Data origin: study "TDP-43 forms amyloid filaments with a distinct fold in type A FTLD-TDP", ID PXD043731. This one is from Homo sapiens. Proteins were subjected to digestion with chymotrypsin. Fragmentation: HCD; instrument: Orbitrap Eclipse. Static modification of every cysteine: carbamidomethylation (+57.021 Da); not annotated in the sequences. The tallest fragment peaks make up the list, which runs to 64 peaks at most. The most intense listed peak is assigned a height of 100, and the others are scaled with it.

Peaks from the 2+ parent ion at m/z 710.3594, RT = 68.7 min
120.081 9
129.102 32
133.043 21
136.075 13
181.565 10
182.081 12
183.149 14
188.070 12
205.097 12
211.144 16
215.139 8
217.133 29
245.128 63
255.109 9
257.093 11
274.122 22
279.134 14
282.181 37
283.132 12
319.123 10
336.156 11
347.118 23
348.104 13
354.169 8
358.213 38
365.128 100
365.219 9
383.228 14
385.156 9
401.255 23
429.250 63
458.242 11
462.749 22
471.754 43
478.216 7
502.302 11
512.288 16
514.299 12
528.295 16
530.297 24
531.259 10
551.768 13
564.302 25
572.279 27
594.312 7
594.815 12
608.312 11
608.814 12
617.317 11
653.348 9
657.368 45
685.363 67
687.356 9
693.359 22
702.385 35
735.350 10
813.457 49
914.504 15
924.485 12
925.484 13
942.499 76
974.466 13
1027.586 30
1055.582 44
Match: DRSVNIKEICW (99%)
Mods: only the fixed ones
Precursor error: +4.7 ppm
Bonds covered: 6 of 10
Source protein: Serrate RNA effector molecule homolog (SRRT, Q9BXP5)
Residues: 470-480
Organism: Homo sapiens
Observed mass: 1418.704 Da
Order taken from the database: D1-N5
Fragment ions:
133.043 imm. C(cam)
205.097 y1
255.109 b2-NH3
347.118 y2-H2O
365.128 y2
462.749 b8-H2O^2
471.754 b8^2
478.216 y3
528.295 b9^2
531.259 int. KEIC
572.279 b5
608.312 b10^2
608.814 b10^2 13C
657.368 a6
685.363 b6
735.350 y5
813.457 b7
914.504 a8
924.485 b8-H2O
925.484 b8-H2O 13C
942.499 b8
1027.586 a9
1055.582 b9